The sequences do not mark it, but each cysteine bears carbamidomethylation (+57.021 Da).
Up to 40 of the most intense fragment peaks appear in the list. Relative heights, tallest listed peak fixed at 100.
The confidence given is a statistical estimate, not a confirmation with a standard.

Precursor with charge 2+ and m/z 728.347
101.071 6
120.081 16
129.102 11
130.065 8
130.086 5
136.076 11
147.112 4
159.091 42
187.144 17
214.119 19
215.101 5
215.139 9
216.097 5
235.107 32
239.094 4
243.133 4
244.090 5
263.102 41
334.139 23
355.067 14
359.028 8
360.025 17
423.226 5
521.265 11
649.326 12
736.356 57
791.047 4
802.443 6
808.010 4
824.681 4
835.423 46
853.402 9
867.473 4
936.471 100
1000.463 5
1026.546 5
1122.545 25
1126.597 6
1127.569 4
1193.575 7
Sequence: DFAWTVSQSTSAR
Estimated confidence: 99%
Alternative assignments: none in contention
Modifications: none
Chemical formula: C63H94N18O22
Matched intensity: 67%
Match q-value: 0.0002
Annotated peaks:
101.071 → Imm-Q
120.081 → Imm-F
159.091 → Imm-W
216.097 → SQ internal
235.107 → a2+
263.102 → b2+
334.139 → b3+
521.265 → y5+
649.326 → y6+
736.356 → y7+
835.423 → y8+
936.471 → y9+
1122.545 → y10+

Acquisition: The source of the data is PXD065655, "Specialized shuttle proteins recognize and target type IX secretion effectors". Source species: Flavobacterium johnsoniae. Conditions of this sample: strain: CJ1827 (streptomycin-resistant derivative of ATCC 17061); material: cell lysate; medium: Casitone Yeast Extract (CYE); extract: anti-GFP co-immunoprecipitation after DSSO cross-linking. The proteins had been digested by trypsin. These spectra were measured on Q Exactive Plus. The peak lists were processed by MaxQuant, which moves fragments of known charge to their 1+ m/z.